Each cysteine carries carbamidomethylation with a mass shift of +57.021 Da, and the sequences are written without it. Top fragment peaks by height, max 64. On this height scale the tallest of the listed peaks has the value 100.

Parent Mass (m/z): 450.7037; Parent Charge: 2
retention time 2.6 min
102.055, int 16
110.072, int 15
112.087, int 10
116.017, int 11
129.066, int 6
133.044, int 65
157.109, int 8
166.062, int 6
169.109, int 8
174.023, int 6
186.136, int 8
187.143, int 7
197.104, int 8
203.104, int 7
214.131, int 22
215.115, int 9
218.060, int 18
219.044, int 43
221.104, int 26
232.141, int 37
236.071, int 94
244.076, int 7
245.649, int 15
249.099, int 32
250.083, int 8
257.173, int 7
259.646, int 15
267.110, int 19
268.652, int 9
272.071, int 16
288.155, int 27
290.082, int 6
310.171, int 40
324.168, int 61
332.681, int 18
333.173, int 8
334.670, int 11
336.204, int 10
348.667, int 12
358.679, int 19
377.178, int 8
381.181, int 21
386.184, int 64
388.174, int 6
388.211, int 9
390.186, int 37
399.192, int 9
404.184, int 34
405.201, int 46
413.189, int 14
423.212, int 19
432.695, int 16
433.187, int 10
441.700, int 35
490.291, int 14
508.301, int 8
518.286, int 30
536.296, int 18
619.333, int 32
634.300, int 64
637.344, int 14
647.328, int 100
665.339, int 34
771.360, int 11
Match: EHRLECG, very high, 99%
Mods: only the fixed ones
Molecular formula: C35H57N13O13S
Theoretical neutral mass: 899.3920 Da
Matched intensity: 62%
Bond coverage: 6 of 6
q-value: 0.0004
From protein: Uromodulin (UMOD, P07911)
Position in protein: 330-336
Measured neutral mass: 899.393 Da
Residues the ladder does not order: none
Peak assignments:
236.07: y2
634.30: y5
771.36: y6
386.18: y6^2+
267.11: b2
423.21: b3
536.30: b4
268.65: b4^2+
665.34: b5
333.17: b5^2+
413.19: b6^2+
218.06: y2-18
377.18: y6-18^2+
249.10: b2-18
405.20: b3-18
518.29: b4-18
259.65: b4-18^2+
647.33: b5-18
324.17: b5-18^2+
404.18: b6-18^2+
102.06: a1
508.30: a4
637.34: a5
441.70: precursor-18^2+
272.07: int EC-18
290.08: int EC
110.07: immonium H
112.09: immonium R-17
133.04: immonium C(cam)

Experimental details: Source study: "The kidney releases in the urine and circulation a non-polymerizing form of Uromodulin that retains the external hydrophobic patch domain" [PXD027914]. Sample species: Homo sapiens. Experimental condition: method: Orbitrap Fusion Lumos, chymotrypsin digest, EThcD. Cleaved with chymotrypsin. Acquired with HCD fragmentation.